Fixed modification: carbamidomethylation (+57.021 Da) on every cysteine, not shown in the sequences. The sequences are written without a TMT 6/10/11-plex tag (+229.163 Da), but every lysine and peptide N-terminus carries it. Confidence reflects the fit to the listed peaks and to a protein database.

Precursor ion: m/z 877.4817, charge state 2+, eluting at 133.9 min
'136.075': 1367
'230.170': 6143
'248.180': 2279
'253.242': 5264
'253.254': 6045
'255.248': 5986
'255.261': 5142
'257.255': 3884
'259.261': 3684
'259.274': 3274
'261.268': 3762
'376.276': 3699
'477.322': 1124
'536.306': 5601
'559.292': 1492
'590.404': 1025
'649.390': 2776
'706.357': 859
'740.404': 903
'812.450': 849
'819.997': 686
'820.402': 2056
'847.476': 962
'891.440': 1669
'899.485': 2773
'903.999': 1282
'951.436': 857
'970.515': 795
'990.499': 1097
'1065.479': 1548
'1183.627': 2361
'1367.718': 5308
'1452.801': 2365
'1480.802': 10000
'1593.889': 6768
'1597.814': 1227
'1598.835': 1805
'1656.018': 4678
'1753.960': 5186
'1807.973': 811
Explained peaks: [(376.276, "y1 +K"), (477.322, "y2 +T"), (590.404, "y3 +L"), (559.292, "b3 +EAE"), (706.357, "b4 +F"), (820.402, "b5 +N"), (951.436, "b6 +M"), (1065.479, "b7 +N"), (230.170, "cleaved tag")]
Potential peptides:
#1 EAEFNMNVLTK - strong
Calculated mass: 1752.9486 Da
Precursor mass error: +0.1 ppm
Matched intensity: 16%
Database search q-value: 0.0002

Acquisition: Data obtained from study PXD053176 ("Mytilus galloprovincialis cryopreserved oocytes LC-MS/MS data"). The sample was obtained from Mytilus galloprovincialis. Protein extraction, acetone precipitation, TCEP reduction, iodoacetamide alkylation, trypsin digestion, TMT10plex labelling, multiplexing and pre-fractionation into 8 fractions; LC-ESI-MS/MS on an LTQ Orbitrap Elite. The sample: material: oocytes; multiplexed conditions: seawater control, DMSO 1.5 M, ethylene glycol 1.5 M, each cryoprotectant with flash freezing or monitored slow freezing; fraction: 5. The proteins had been digested by trypsin. Measured on LTQ Orbitrap Elite.